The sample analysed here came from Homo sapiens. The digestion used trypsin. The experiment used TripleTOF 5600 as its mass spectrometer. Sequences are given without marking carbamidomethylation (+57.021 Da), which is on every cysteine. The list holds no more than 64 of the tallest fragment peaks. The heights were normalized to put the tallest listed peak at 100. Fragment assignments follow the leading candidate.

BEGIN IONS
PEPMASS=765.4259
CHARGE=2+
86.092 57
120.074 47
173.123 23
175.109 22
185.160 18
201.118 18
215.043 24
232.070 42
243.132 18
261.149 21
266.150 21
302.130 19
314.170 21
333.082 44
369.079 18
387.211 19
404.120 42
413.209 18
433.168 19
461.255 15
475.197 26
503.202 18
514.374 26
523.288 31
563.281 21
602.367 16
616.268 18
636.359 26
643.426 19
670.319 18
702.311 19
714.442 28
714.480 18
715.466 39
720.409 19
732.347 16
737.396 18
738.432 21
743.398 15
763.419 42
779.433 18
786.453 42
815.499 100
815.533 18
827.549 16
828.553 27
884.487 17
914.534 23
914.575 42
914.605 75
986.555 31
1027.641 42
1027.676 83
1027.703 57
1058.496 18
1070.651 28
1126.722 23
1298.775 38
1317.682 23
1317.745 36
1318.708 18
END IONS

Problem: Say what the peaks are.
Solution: internal AEL = 314.170 | b4 = 404.120 | a5 = 475.197 | b5 = 503.202 | y4 = 514.374 | b6 = 616.268 | y5 = 643.426 | y6 = 714.442 | y7 = 815.499 | y8 = 914.575 | y9 = 1027.641 | y10 = 1126.722 | y12 = 1298.775

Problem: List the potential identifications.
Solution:
  ACGDVLVTAELILR | 99%

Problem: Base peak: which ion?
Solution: m/z 815.499, ion y7, the last 7 residues (TAELILR), charge 1+.

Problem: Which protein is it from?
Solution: Myoferlin (MYOF, Q9NZM1), residues 1259 to 1272.

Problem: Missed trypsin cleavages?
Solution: Missed cleavages: none.

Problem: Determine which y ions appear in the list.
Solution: y4, y5, y6, y7, y8, y9, y10 and y12.